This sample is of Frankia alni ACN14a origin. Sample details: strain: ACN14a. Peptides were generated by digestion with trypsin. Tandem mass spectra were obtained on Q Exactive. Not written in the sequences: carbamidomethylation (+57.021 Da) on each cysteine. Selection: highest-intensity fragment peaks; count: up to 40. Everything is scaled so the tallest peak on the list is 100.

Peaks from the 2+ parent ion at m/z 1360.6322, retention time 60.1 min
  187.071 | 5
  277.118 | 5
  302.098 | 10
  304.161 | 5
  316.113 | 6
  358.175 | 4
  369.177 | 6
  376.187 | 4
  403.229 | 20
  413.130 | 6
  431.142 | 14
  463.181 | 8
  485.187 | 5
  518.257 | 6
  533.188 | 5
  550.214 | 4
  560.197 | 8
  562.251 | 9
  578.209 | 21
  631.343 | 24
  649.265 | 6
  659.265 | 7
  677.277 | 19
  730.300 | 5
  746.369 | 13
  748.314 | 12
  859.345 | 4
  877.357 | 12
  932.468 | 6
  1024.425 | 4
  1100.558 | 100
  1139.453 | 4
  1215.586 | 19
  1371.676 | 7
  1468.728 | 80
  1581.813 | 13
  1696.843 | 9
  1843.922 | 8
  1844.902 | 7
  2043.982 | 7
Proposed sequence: DGEEFVAEFDLPGVDPASVDLDVER (99%)
PTMs: none; Theoretical neutral mass: 2719.2501 Da; Precursor error: -0.1 ppm; Intensity explained: 94%; Bonds covered: 18 of 24; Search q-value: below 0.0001; Protein's organism: Frankia alni; Measured neutral mass: 2719.250 Da; Stretches of unproven order: D1-E3, G13-V14, P16-A17, S18-V19, E24-R25
Assigned peaks: y2 (304.161) | y3 (403.229) | y4 (518.257) | y5 (631.343) | y6 (746.369) | y8 (932.468) | y10 (1100.558) | y11 (1215.586) | y13 (1371.676) | y14 (1468.728) | y15 (1581.813) | y16 (1696.843) | y17 (1843.922) | y19 (2043.982) | b3 (302.098) | b4 (431.142) | b5 (578.209) | b6 (677.277) | b7 (748.314) | b8 (877.357) | b9 (1024.425) | b10 (1139.453) | b4-H2O (413.130) | b5-H2O (560.197) | b6-H2O (659.265) | b7-H2O (730.300) | b8-H2O (859.345) | a5 (550.214) | internal-GE (187.071) | internal-EF (277.118) | internal-GEE (316.113) | internal-EFV-H2O (358.175) | internal-PGVD (369.177) | internal-EFV (376.187) | internal-GEEF (463.181)